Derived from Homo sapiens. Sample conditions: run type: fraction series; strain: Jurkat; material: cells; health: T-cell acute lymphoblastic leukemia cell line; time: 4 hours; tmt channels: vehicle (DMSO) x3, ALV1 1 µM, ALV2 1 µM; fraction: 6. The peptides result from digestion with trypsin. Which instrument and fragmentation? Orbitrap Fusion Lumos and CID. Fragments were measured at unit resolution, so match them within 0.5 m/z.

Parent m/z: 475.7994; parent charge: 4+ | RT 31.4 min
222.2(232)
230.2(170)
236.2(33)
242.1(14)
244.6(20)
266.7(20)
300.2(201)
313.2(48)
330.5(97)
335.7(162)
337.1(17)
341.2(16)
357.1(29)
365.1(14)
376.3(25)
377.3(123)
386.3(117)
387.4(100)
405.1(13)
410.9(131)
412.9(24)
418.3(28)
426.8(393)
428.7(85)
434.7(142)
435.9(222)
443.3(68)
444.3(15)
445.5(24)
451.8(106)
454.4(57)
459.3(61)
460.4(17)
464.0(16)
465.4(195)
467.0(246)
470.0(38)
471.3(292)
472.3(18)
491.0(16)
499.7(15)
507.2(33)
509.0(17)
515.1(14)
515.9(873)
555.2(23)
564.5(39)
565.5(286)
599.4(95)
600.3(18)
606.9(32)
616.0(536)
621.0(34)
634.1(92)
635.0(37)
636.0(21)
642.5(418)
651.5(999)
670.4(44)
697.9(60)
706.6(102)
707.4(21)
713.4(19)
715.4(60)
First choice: K(tmt)LQATVQELQK(tmt)R
How sure: 98%
Not ruled out: none close
Modified residues: a TMT 6/10/11-plex tag on K1 and a TMT 6/10/11-plex tag on K11; Elemental formula: C78[13C]8H152N22[15N]2O23; Mass error: +0.7 ppm; Matched intensity: 65%; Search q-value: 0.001; Protein match: Coronin-1A (CORO1A, P31146); Position in protein: 439-450; Organism: Homo sapiens; Stretches of unproven order: K1-L2, Q10-R12
Fragment ions: y5^2 = 451.8, y6^2 = 515.9, y7^2 = 565.5, y8^2 = 616.0, y9^2 = 651.5, y9^3 = 434.7, y10^2 = 715.4, b2 = 471.3, b3 = 599.4, b3^2 = 300.2, b4 = 670.4, b4^2 = 335.7, b5^2 = 386.3, b6^2 = 435.9, b8^2 = 564.5, b9^2 = 621.0, y10-18^2 = 706.6, b2-17 = 454.4, b6-18^2 = 426.8, y7^3 or b5-18^2 = 377.3, b2 isotope = 472.3, b3 isotope = 600.3